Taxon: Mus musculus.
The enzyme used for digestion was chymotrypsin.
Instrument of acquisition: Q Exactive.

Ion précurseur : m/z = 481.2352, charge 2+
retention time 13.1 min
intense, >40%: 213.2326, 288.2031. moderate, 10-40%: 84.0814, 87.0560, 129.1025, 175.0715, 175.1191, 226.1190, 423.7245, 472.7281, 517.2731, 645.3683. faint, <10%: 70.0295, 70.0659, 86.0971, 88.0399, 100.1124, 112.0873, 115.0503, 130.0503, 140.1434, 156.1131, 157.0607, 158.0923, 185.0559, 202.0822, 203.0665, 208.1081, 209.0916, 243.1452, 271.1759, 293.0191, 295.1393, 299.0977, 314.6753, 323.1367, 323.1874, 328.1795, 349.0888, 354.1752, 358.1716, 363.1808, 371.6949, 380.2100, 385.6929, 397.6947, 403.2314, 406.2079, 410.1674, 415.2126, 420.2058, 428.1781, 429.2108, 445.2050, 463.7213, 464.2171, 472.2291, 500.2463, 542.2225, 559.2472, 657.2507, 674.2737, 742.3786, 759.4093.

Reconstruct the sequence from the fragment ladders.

At charge 2+, a precursor m/z of 481.2352 gives a neutral mass of 960.456 Da.

From the C-terminus, the y series, with water plus one proton (19.018) as its origin:
y1 175.1191: +156.1013 = R
y2 288.2031: +113.0840 = L/I
y3 403.2314: +115.0283 = D
y4 517.2731: +114.0417 = N
y5 645.3683: +128.0952 = K
y6 759.4093: +114.0410 = N
MH+ - last y ion: 202.05 = a gap, perhaps D + S

b ions read from the N-terminal end; the starting point is a proton (1.007):
b2 203.0665: +202.0592 = a gap, perhaps A + M, or D + S
b4 445.2050: +242.1385 = a gap, perhaps E + L/I, or K + N
b5 559.2472: +114.0422 = N
b6 674.2737: +115.0265 = D
Gap between the last b ion and the whole peptide (MH+, less water): 269.18 = a gap, perhaps L/I + R

That gives <gap 202.0592>NKNDLR; these steps do not settle the rest. L stands for leucine or isoleucine, which have the same mass.

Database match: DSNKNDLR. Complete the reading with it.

DS accounts for the 202.0592 gap (calc. 202.059).
Total: 960.462 Da calculated, 960.456 Da from the precursor.

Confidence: 90%
What each peak is:
- 84.0814: immonium K-NH3
- 86.0971: immonium L/I
- 87.0560: immonium N
- 88.0399: a1
- 112.0873: immonium R-NH3
- 158.0923: y1-NH3
- 175.0715: a2
- 175.1191: y1
- 185.0559: b2-H2O
- 202.0822: int SN
- 203.0665: b2
- 243.1452: int NK
- 271.1759: y2-NH3
- 288.2031: y2
- 299.0977: b3-H2O
- 314.6753: y5-NH3^2+
- 323.1874: y5^2+
- 358.1716: int KND
- 371.6949: y6-NH3^2+
- 380.2100: y6^2+
- 403.2314: y3
- 415.2126: y7-NH3^2+
- 423.7245: y7^2+
- 428.1781: b4-NH3
- 445.2050: b4
- 472.2291: parent-H2O^2+
- 472.7281: parent-NH3^2+
- 500.2463: y4-NH3
- 517.2731: y4
- 542.2225: b5-NH3
- 559.2472: b5
- 645.3683: y5
- 657.2507: b6-NH3
- 674.2737: b6
- 742.3786: y6-NH3
- 759.4093: y6